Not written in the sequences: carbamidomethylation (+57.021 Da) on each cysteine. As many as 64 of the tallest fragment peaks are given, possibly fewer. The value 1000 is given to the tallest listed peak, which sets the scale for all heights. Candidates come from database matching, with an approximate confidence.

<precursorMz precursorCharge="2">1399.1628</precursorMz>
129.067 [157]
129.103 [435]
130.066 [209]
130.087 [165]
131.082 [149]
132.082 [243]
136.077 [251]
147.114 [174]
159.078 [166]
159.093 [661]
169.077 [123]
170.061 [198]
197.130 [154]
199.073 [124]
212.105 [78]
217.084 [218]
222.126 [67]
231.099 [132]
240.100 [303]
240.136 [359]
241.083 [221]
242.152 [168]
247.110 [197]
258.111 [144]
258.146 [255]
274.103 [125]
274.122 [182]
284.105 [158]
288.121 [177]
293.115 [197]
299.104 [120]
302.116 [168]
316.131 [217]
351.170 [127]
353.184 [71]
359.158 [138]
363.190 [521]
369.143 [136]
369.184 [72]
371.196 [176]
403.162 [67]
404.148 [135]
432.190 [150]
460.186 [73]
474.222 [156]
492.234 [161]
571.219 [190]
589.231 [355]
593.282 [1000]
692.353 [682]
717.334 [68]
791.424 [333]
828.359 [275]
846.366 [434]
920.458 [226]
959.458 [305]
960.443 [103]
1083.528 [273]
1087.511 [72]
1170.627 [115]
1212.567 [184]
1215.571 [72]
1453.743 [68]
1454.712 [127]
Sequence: SADWEKELQQELQEYEVVTESEK
Confidence: 99%
Modified residues: none; Molecular formula: C121H185N29O47; Calculated monoisotopic mass: 2796.2978 Da; Error: +4.7 ppm; Explained intensity: 74%; Precursor neutral mass: 2796.311 Da
Labelled peaks: 147.11 -> y(1); 363.19 -> y(3); 492.23 -> y(4); 593.28 -> y(5); 692.35 -> y(6); 791.42 -> y(7); 920.46 -> y(8); 1083.53 -> y(9); 1212.57 -> y(10); 159.08 -> b(2); 274.10 -> b(3); 460.19 -> b(4); 589.23 -> b(5); 717.33 -> b(6); 846.37 -> b(7); 959.46 -> b(8); 1087.51 -> b(9); 1215.57 -> b(10); 129.10 -> y(1)-H2O; 130.09 -> y(1)-NH3; 258.15 -> y(2)-H2O; 474.22 -> y(4)-H2O; 571.22 -> b(5)-H2O; 828.36 -> b(7)-H2O; 131.08 -> a(2); 432.19 -> a(4); 199.07 -> int(ES-H2O); 217.08 -> int(ES); 231.10 -> int(TE); 240.10 -> int(QE-H2O); 242.15 -> int(LQ); 258.11 -> int(QE); 274.12 -> int(DW-CO); 293.12 -> int(EY); 302.12 -> int(DW); 316.13 -> int(WE); 353.18 -> int(ELQ-H2O); 371.20 -> int(ELQ); 136.08 -> imm(Y); 159.09 -> imm(W)

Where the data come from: The sample was sourced from Homo sapiens. Fragment ions were generated by HCD.